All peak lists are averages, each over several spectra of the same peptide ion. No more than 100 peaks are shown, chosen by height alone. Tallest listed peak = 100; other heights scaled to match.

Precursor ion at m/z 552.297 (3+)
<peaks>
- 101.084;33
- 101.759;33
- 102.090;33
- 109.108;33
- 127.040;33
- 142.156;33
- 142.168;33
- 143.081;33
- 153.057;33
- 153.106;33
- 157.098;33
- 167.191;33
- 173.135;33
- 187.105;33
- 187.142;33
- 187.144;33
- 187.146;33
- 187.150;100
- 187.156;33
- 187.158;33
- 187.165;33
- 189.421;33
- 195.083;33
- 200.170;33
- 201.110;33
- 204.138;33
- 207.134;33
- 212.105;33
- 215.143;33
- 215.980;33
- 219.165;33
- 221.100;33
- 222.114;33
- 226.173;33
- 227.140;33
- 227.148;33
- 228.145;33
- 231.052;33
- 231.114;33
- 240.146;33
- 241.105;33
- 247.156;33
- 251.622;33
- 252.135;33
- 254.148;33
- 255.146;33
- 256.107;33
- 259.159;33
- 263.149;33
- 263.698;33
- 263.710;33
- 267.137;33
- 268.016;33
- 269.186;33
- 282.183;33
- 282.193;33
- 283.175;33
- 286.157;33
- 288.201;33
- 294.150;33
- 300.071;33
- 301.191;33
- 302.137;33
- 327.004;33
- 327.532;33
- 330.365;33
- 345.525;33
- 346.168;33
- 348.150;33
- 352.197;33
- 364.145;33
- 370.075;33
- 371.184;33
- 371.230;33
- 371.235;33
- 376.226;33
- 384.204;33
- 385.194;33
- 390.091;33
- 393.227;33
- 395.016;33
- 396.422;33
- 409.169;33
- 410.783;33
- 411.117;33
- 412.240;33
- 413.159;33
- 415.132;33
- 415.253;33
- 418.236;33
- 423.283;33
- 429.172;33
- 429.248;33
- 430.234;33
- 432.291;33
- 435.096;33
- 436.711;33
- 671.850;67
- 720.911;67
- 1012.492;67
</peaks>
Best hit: TIVTVEHDTNVGITR
ID confidence: about even
Peak annotations:
m/z 1012.492: y9
m/z 215.143: b2
m/z 415.253: b4
m/z 371.235: y3-H2O
m/z 429.248: y4-NH3
m/z 187.144: a2

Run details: Sample origin: Zea mays. Fragmentation = CID.